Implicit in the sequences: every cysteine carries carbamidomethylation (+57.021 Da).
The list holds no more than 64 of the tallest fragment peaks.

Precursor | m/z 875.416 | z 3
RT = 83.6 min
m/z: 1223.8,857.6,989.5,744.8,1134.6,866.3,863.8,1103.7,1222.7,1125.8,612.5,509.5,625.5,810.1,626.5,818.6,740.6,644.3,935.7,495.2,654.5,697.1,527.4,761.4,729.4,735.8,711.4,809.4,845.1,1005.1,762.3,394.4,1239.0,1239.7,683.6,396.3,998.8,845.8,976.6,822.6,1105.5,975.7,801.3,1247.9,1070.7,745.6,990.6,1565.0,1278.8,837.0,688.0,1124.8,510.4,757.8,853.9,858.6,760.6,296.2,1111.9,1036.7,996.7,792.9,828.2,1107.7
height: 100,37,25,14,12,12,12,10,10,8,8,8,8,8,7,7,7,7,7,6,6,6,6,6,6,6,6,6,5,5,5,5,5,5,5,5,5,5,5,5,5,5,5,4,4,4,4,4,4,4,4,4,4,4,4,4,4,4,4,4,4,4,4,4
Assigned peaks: {"729.4": "y6", "989.5": "y8", "1103.7": "y9", "845.8": "y14++", "822.6": "b8", "935.7": "b9", "1036.7": "b10", "1278.8": "b12", "697.1": "b13++", "761.4": "b14++", "818.6": "b15++", "1070.7": "b19++", "1239.7": "b22++", "711.4": "y6-H2O", "527.4": "b6-NH3", "1125.8": "b20-H2O++ or y19-NH3++", "990.6": "y8 iso1"}
Likeliest peptide: TGKAEGDYITLENENPYDEQPLK
Match probability: 99%
Mods: none | Molecular formula: C114H174N28O43 | Backbone bonds with an ion: 10 of 22 | From protein: Nicotinate phosphoribosyltransferase (nadC, A0A0H3K9A0) | Residues: 371-393 | Order not shown by the fragments: T1-Y8, L11-E12, P16-Y17, D18-E19, Q20-L22

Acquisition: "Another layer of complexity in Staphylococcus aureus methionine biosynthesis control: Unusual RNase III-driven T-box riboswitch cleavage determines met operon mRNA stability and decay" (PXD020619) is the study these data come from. Sample: Staphylococcus aureus subsp. aureus str. Newman. The protease used was trypsin. The peptide ions were fragmented by CID. Fragment m/z values are accurate only to about 0.5.